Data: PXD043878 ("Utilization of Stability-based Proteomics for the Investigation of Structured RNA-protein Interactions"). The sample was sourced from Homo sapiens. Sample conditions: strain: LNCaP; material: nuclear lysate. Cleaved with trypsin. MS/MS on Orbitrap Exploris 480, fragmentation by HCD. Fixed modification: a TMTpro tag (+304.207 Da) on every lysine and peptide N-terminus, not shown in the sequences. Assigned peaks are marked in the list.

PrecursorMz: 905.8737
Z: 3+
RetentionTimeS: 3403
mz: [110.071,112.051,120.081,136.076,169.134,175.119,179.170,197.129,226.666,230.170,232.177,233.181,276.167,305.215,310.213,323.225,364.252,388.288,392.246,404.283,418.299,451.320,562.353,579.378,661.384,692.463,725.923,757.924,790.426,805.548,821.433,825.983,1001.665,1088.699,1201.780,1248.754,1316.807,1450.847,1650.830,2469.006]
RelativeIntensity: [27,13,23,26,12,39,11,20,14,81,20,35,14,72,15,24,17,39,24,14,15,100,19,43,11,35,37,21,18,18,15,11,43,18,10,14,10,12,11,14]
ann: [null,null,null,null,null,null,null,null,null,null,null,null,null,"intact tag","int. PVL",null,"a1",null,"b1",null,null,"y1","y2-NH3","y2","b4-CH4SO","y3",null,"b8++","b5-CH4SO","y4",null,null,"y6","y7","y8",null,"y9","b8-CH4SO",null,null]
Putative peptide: SM[Oxidation]SVEKIDISPVLLQK
Certainty: very strong
Next best: none
PTMs: oxidation on M2
Elemental formula: C103[13C]21H214N22[15N]6O35S
Precursor error: -3.0 ppm
Share of listed intensity explained: 48%
Bond coverage: 9 of 15
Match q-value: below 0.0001
Protein match: Double-strand break repair protein MRE11 (MRE11, P49959)
Protein positions: 156-171
Protein's organism: Homo sapiens
Observed mass: 2714.599 Da